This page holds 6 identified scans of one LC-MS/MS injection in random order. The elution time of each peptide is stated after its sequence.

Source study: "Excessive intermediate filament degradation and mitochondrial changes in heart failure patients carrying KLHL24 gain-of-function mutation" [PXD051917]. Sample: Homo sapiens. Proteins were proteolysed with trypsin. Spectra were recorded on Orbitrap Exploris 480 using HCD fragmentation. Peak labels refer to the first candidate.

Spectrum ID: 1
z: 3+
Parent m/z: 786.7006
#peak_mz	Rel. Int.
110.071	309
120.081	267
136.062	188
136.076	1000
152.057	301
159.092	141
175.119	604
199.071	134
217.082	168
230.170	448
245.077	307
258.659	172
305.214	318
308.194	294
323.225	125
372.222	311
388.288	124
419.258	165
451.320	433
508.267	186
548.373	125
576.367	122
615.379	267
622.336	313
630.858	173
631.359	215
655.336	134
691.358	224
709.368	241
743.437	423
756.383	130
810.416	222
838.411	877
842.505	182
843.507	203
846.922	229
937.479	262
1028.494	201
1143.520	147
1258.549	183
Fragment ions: 175.12 = y1 +R; 508.27 = y3 +FW; 655.34 = y4 +F; 756.38 = y5 +T; 1028.49 = y8 +GTN; 1143.52 = y9 +D; 1258.55 = y10 +D; 622.34 = b3 +(tmtpro)-STE; 709.37 = b4 +S; 838.41 = b5 +E; 937.48 = b6 +V; 691.36 = b4-H2O; 810.42 = a5; 199.07 = internal ES-H2O; 217.08 = internal ES; 120.08 = F immonium; 136.08 = Y immonium; 159.09 = W immonium; 305.21 = whole tag
Candidate sequences:
1. (tmtpro)-STESEVYDDGTNTFFWR [confident]
Elution time: 105.2 minutes

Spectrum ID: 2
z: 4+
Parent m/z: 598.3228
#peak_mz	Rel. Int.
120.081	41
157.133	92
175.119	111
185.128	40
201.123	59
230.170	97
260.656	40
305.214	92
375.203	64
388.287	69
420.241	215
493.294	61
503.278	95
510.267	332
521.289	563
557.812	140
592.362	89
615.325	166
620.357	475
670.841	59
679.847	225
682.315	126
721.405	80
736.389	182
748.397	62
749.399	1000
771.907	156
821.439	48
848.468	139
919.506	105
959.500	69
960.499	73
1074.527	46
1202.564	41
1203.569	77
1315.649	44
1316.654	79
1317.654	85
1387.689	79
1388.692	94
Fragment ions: 175.12 = y1 +R; 510.27 = y4 +STF; 682.32 = y6 +GD; 557.81 = y7²⁺ +K(tmtpro); 615.33 = y8²⁺ +D; 679.85 = y9²⁺ +E; 736.39 = y10²⁺ +L; 771.91 = y11²⁺ +A; 821.44 = y12²⁺ +V; 420.24 = b1 +(tmtpro)-D; 521.29 = b2 +T; 620.36 = b3 +V; 749.40 = b4 +E; 848.47 = b5 +V; 919.51 = b6 +A; 670.84 = y9-H2O²⁺; 503.28 = b2-H2O; 493.29 = a2; 592.36 = a3; 721.41 = a4; 157.13 = internal AL-CO; 185.13 = internal AL; 201.12 = internal TV; 120.08 = F immonium; 305.21 = whole tag
Candidate sequences:
1. (tmtpro)-DTVEVALEDK(tmtpro)GDSTFR [confident]
Elution time: 94.9 minutes

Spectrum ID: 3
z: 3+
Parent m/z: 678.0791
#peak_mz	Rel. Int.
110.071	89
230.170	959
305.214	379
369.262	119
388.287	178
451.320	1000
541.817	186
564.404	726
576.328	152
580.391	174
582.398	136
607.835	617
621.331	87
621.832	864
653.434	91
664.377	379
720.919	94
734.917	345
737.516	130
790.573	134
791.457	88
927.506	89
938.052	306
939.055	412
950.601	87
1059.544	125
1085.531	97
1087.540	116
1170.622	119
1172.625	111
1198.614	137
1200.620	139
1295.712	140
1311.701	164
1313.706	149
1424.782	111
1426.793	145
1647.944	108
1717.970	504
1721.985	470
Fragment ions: 451.32 = y1 +K(tmtpro); 564.40 = y2 +L; 790.57 = y4 +LL; 950.60 = y5 +C(cam); 1295.71 = y8 +AC(cam)N; 737.52 = b1 +(tmtpro)-K(tmtpro); 369.26 = b1²⁺; 541.82 = b4²⁺ +AC(cam)N; 621.83 = b5²⁺ +C(cam); 734.92 = b7²⁺ +LL; 791.46 = b8²⁺ +L; 305.21 = whole tag
Candidate sequences:
1. (tmtpro)-K(tmtpro)AC(cam)NC(cam)LLLK(tmtpro) [confident]
Elution time: 87.5 minutes

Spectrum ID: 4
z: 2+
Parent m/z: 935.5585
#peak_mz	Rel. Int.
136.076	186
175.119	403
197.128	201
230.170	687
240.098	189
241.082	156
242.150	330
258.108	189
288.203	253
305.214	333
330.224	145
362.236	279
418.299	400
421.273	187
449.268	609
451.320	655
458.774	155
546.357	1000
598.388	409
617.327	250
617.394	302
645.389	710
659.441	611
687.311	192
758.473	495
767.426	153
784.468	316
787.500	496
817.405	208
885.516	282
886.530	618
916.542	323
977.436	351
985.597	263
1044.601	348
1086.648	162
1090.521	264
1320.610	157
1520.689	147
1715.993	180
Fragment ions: 451.32 = y1 +K(tmtpro); 598.39 = y2 +F; 784.47 = y3 +W; 885.52 = y4 +T; 362.24 = b1 +(tmtpro)-G; 449.27 = b2 +S; 645.39 = b4 +PV; 758.47 = b5 +I; 886.53 = b6 +Q; 985.60 = b7 +V; 1086.65 = b8 +T; 421.27 = a2; 617.39 = a4; 305.21 = whole tag
Candidate sequences:
1. (tmtpro)-GSPVIQVTWFK(tmtpro) [confident]
Elution time: 119.0 minutes

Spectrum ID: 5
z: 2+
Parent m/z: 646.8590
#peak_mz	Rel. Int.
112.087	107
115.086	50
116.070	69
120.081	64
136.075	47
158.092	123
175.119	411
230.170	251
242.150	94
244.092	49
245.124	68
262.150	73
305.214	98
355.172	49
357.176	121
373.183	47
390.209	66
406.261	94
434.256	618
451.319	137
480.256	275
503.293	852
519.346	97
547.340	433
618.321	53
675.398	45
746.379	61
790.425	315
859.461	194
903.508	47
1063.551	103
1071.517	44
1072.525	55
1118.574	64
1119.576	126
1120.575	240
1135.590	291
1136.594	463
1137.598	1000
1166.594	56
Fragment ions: 175.12 = y1 +R; 262.15 = y2 +S; 390.21 = y3 +Q; 503.29 = y4 +L; 618.32 = y5 +D; 746.38 = y6 +Q; 859.46 = y7 +I; 434.26 = b1 +(tmtpro)-E; 547.34 = b2 +I; 675.40 = b3 +Q; 790.43 = b4 +D; 903.51 = b5 +L; 158.09 = y1-NH3; 245.12 = y2-NH3; 373.18 = y3-NH3; 406.26 = a1; 519.35 = a2; 242.15 = internal IQ; 244.09 = internal QD; 357.18 = internal IQD; 112.09 = R-NH3 immonium; 305.21 = whole tag
Candidate sequences:
1. (tmtpro)-EIQDLQSR [probable]
2. (tmtpro)-ELQDIQSR [unlikely]
Elution time: 65.0 minutes

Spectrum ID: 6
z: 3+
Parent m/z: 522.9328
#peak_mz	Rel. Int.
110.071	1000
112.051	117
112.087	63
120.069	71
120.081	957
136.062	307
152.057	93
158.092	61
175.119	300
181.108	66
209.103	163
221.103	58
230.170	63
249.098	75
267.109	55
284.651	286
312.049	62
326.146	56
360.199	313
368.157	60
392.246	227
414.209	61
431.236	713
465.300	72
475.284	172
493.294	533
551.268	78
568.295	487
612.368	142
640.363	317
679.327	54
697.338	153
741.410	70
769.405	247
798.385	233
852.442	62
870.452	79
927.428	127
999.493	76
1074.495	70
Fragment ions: 175.12 = y1 +R; 360.20 = y3 +GQ; 431.24 = y4 +A; 568.30 = y5 +H; 284.65 = y5²⁺; 697.34 = y6 +E; 798.39 = y7 +T; 927.43 = y8 +E; 1074.50 = y9 +F; 392.25 = b1 +(tmtpro)-S; 493.29 = b2 +T; 640.36 = b3 +F; 769.41 = b4 +E; 870.45 = b5 +T; 999.49 = b6 +E; 158.09 = y1-NH3; 414.21 = y4-NH3; 551.27 = y5-NH3; 679.33 = y6-H2O; 475.28 = b2-H2O; 852.44 = b5-H2O; 465.30 = a2; 612.37 = a3; 741.41 = a4; 181.11 = internal HA-CO; 209.10 = internal HA; 249.10 = internal EH-H2O; 267.11 = internal EH; 368.16 = internal TEH; 110.07 = H immonium; 112.09 = R-NH3 immonium; 120.08 = F immonium
Candidate sequences:
1. (tmtpro)-STFETEHAGQR [confident]
Elution time: 48.2 minutes